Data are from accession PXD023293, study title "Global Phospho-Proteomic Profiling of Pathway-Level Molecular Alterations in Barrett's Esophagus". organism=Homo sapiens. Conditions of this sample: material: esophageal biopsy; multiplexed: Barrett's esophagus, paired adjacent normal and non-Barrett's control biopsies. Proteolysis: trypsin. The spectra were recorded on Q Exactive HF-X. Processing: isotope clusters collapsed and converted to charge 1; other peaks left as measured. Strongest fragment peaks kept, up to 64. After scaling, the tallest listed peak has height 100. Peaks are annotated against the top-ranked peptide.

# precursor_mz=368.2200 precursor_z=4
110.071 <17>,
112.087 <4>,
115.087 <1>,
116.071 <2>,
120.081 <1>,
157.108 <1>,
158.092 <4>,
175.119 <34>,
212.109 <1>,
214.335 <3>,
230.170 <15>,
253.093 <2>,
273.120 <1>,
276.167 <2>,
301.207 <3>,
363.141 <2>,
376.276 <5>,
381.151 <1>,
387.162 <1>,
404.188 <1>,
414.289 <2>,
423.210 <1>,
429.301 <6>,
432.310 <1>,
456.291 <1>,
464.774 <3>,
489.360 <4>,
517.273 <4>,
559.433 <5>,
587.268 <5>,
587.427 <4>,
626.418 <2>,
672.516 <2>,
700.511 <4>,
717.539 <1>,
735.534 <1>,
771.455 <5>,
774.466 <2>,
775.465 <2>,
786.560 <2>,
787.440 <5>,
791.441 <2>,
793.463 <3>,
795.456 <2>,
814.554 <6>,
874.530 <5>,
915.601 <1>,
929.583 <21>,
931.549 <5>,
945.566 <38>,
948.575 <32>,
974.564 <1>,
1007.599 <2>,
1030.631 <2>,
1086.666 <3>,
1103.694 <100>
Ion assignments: Imm-H 110.071, Imm-R-NH3 112.087, y1-H2O 157.108, y1-NH3 158.092, y1 175.119, y3-NH3++ 212.109, whole tag 230.170, b1 301.207, b2 414.289, y3-NH3 423.210, b5 915.601, b6 1030.631
Putative IDs: {"[TMT6plex]-AISK[TMT6plex]GDQHR": "98%"}
Modified residues: a TMT 6/10/11-plex tag on the N-terminus and a TMT 6/10/11-plex tag on K4; Monoisotopic mass: 1468.8516 Da; Matched intensity: 22%; Bonds covered: 5 of 8; Organism: Homo sapiens; Neutral mass: 1468.851 Da